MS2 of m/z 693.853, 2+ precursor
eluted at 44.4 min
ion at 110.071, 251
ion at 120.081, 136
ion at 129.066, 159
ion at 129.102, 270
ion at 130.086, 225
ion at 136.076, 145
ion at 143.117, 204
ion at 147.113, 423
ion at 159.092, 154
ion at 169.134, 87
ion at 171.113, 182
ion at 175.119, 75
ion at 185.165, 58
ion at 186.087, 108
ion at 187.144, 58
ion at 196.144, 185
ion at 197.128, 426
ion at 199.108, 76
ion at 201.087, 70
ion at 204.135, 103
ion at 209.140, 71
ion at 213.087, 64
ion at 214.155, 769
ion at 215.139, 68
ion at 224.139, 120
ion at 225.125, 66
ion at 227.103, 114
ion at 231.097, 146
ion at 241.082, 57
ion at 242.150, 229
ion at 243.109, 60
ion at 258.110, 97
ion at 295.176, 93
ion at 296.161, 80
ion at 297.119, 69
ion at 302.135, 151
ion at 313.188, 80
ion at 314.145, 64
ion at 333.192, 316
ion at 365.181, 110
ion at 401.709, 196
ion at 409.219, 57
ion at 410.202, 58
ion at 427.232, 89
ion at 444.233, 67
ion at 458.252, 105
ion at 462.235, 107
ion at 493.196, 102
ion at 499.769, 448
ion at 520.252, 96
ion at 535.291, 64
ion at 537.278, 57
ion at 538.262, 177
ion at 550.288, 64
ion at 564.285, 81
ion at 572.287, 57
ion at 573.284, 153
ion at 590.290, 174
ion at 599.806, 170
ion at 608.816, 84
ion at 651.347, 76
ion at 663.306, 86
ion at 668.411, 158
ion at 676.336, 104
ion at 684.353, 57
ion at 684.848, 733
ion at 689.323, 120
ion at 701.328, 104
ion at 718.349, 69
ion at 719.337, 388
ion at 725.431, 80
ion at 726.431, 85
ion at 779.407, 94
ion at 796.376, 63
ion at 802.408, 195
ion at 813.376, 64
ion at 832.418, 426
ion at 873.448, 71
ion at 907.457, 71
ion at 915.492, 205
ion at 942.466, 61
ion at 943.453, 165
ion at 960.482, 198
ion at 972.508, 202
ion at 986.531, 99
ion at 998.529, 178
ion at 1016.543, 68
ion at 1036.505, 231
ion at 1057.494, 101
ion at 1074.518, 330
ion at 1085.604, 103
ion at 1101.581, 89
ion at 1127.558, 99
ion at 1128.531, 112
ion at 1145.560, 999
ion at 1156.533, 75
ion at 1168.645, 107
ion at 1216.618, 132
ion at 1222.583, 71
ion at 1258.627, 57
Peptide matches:
- QIANQLEQEWK, probability 0.99
Mods: none
Monoisotopic mass: 1385.6939 Da
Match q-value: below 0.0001
From protein: Triple functional domain protein (Trio, Q0KL02)
Location: 421-431
Fragment ions:
m/z 129.10: y1-18
m/z 130.09: y1-17
m/z 147.11: y1
m/z 159.09: immonium W
m/z 186.09: AN internal
m/z 214.16: a2
m/z 224.14: b2-18
m/z 225.13: b2-17
m/z 242.15: b2
m/z 243.11: NQ internal
m/z 258.11: EQ internal
m/z 295.18: b3-18
m/z 296.16: b3-17
m/z 313.19: b3
m/z 314.15: ANQ internal
m/z 333.19: y2
m/z 409.22: b4-18
m/z 410.20: b4-17
m/z 427.23: b4
m/z 462.24: y3
m/z 537.28: b5-18
m/z 538.26: b5-17
m/z 564.29: y9-18^2
m/z 572.29: y4-18
m/z 573.28: y9^2
m/z 590.29: y4
m/z 651.35: b6-17
m/z 684.85: prec-18^2
m/z 701.33: y5-18
m/z 719.34: y5
m/z 779.41: b7-18
m/z 832.42: y6
m/z 907.46: b8-18
m/z 942.47: y7-18
m/z 943.45: y7-17
m/z 960.48: y7
m/z 1036.51: b9-18
m/z 1057.49: y8-17
m/z 1074.52: y8
m/z 1127.56: y9-18
m/z 1128.53: y9-17
m/z 1145.56: y9
m/z 1222.58: b10-18

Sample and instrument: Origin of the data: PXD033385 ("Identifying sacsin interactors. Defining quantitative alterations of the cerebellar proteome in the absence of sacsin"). Species in the dataset: Homo sapiens and Mus musculus. Proteolysis: trypsin. Dissociation method: HCD.